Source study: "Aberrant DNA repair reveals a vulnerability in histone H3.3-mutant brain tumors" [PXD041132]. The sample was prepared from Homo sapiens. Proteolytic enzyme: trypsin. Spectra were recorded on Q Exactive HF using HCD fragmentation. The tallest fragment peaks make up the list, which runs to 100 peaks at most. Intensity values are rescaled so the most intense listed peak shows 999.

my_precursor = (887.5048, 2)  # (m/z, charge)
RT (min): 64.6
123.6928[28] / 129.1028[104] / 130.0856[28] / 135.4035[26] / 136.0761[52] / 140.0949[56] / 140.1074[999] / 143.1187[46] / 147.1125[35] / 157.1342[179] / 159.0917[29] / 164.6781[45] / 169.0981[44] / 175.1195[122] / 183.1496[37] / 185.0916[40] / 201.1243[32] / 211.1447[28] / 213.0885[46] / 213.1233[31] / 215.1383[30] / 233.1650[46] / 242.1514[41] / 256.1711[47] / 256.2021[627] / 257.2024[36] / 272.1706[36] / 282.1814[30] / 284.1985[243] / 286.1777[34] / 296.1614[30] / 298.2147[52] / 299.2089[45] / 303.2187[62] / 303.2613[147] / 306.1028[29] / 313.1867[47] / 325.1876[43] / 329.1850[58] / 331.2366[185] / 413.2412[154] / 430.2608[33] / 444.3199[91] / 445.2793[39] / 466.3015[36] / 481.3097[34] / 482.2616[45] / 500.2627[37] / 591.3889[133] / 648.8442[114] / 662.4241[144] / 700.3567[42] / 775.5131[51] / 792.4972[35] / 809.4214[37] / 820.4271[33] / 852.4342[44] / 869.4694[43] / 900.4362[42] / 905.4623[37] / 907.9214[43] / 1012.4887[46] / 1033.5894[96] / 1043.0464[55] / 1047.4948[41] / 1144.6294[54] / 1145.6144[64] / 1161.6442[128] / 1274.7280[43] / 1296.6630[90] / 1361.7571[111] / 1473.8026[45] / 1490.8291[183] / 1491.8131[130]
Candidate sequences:
- K[+56.0262]VESLQEEIAFLK[+56.0262]K: 90%
Modified residues: propionylation on K1 and propionylation on K13
Monoisotopic mass: 1772.9924 Da
Protein match: Vimentin (VIM, P08670)
Protein's organism: Homo sapiens
Measured neutral mass: 1772.995 Da
Order not shown by the fragments: K1-V2
Marked peaks: {"147.1125": "y1", "331.2366": "y2", "444.3199": "y3", "591.3889": "y4", "662.4241": "y5", "775.5131": "y6", "1033.5894": "y8", "1161.6442": "y9", "1274.7280": "y10", "1361.7571": "y11", "1490.8291": "y12", "284.1985": "b2", "413.2412": "b3", "500.2627": "b4", "129.1028": "y1-H2O", "130.0856": "y1-NH3", "1144.6294": "y9-NH3", "1473.8026": "y12-NH3", "482.2616": "b4-H2O", "852.4342": "b7-H2O", "157.1342": "a1", "256.2021": "a2", "201.1243": "int. SL", "242.1514": "int. LQ", "298.2147": "int. LK[+56.0262]", "329.1850": "int. SLQ", "445.2793": "int. FLK[+56.0262]"}